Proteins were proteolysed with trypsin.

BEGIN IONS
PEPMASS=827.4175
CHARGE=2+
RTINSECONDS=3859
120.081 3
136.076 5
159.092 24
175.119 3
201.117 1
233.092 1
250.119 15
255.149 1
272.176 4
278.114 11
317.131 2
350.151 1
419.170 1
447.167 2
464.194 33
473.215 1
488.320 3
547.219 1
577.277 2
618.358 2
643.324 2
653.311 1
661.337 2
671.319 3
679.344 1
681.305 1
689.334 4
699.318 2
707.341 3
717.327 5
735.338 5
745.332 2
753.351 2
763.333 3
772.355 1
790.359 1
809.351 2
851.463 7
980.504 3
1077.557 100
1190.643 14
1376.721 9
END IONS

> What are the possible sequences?
NYWIPEAYESLIR, probability 99%

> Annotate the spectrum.
imm(Y) 136.076; imm(W) 159.092; y1 175.119; a2 250.119; b2 278.114; internal-YW 350.151; b3-NH3 447.167; b3 464.194; y4 488.320; b4 577.277; y7 851.463; y8 980.504; y9 1077.557; y10 1190.643; y11 1376.721

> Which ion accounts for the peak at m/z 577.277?
mz=577.277; ion=b4; description=the first 4 residues (NYWI), charge 1+

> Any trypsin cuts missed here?
No.

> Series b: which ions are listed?
b2, b3 and b4.